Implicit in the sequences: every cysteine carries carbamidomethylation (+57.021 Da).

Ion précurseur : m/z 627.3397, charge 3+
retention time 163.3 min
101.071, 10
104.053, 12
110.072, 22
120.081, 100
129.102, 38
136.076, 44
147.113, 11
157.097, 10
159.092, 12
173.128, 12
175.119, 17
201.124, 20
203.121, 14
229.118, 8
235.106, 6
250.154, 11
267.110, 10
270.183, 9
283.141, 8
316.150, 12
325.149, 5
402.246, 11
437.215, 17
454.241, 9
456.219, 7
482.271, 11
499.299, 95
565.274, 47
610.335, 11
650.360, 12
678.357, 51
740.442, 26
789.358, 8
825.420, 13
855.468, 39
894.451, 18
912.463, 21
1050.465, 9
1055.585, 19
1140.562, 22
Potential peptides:
1) HEGLQIFSIDIQPGGIR (0.99)
Theoretical neutral mass: 1878.9952 Da | Error: +1.1 ppm | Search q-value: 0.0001 | Neutral mass: 1878.997 Da
Explained peaks:
m/z 101.071: immonium Q
m/z 110.072: immonium H
m/z 120.081: immonium F
m/z 173.128: int(SI-CO)
m/z 175.119: y1
m/z 201.124: int(SI)
m/z 229.118: int(ID)
m/z 235.106: int(FS)
m/z 250.154: y5(2+)
m/z 267.110: b2
m/z 283.141: b5(2+)
m/z 316.150: int(SID)
m/z 402.246: y4
m/z 437.215: b4
m/z 482.271: y5-NH3
m/z 499.299: y5
m/z 565.274: b5
m/z 610.335: y6-NH3
m/z 650.360: a6
m/z 678.357: b6
m/z 740.442: y7
m/z 825.420: b7
m/z 855.468: y8
m/z 894.451: b8-H2O
m/z 912.463: b8
m/z 1055.585: y10
m/z 1140.562: b10

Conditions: For digestion, trypsin was used. Spectra were acquired on Q Exactive.